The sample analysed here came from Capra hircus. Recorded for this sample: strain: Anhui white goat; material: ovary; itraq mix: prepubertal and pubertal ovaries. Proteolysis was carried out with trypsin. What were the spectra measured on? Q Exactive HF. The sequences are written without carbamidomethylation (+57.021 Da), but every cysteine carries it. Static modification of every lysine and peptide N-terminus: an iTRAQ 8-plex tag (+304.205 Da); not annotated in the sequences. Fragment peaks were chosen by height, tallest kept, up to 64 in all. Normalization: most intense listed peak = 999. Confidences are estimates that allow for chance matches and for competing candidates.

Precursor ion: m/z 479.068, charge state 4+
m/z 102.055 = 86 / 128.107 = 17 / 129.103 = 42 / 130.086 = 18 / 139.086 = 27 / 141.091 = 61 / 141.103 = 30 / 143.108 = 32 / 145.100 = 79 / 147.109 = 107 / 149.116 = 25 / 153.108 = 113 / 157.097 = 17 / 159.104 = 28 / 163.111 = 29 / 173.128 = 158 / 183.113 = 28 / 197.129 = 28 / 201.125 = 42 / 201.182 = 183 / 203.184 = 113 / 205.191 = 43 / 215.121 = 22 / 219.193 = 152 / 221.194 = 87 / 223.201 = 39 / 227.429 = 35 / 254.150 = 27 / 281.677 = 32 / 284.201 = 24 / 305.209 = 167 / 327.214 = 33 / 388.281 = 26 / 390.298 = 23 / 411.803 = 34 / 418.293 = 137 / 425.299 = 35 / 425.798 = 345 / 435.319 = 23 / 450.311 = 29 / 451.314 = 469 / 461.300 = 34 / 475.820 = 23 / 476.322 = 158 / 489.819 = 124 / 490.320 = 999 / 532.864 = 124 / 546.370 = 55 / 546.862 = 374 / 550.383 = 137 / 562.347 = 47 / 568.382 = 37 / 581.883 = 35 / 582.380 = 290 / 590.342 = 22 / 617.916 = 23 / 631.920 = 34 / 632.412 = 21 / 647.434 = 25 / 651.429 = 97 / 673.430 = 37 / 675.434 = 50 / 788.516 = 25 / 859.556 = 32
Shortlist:
1) IKEIAVTVK | almost certain
Modified residues: only the fixed ones | Elemental formula: C67[13C]21H157N20[15N]3O22 | Calculated mass: 1912.2489 Da | Bonds covered: 8 of 8 | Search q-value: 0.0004 | Protein match: T-complex protein 1 subunit eta (CCT7, A0A8C2XYB5) | Protein's organism: Capra hircus | Observed mass: 1912.243 Da | Stretches of unproven order: none
Annotated peaks:
Imm-E: 102.055
tag ion: 305.209
a1: 390.298
b1: 418.293
b2^2+: 425.798
y1: 451.314
b3^2+: 490.320
b4^2+: 546.862
y2: 550.383
int(KE): 562.347
b5^2+: 582.380
y3: 651.429
b7-18^2+: 673.430
int(KEI): 675.434